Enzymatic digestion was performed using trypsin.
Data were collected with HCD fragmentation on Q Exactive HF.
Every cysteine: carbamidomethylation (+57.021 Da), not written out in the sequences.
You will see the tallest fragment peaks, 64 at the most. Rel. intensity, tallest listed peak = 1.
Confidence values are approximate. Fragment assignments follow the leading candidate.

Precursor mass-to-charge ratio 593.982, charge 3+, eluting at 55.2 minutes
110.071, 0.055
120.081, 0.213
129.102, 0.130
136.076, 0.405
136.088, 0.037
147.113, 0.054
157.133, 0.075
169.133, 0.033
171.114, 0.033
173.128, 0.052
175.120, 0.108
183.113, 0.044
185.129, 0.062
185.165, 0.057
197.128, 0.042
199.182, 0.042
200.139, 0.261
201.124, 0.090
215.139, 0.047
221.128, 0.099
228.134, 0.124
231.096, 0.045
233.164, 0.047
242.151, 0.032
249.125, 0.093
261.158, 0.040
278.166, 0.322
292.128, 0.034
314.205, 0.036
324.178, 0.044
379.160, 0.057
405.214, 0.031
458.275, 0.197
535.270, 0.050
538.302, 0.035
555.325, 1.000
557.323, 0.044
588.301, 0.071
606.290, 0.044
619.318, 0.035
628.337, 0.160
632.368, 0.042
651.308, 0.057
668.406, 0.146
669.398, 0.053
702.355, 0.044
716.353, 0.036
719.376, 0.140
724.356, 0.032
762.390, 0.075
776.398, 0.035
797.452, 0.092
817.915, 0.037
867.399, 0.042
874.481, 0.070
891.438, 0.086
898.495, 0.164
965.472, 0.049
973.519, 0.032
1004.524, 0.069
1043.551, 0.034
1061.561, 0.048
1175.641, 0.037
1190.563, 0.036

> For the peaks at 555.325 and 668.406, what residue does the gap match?
A difference of 113.081 is observed; it matches leucine or isoleucine (L/I), residue mass 113.084.

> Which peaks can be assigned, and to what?
175.120 y1 +R, 458.275 y4 +PSV, 555.325 y5 +P, 278.166 y5++, 668.406 y6 +L, 797.452 y7 +E, 898.495 y8 +T, 1061.561 y9 +Y, 228.134 b2 +NL, 606.290 b5 +SYQ, 719.376 b6 +L, 221.128 y4-NH3++, 538.302 y5-NH3, 1043.551 y9-H2O, 702.355 b6-NH3, 965.472 b8-H2O, 200.139 a2, 588.301 precursor-NH3+++, 173.128 internal LS-CO, 183.113 internal LS-H2O, 201.124 internal LS, 231.096 internal TE, 242.151 internal QL, 292.128 internal YQ, 379.160 internal SYQ, 405.214 internal YQL, 136.076 Imm-Y

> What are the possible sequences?
NLSYQLYTELPPSVR (near certain)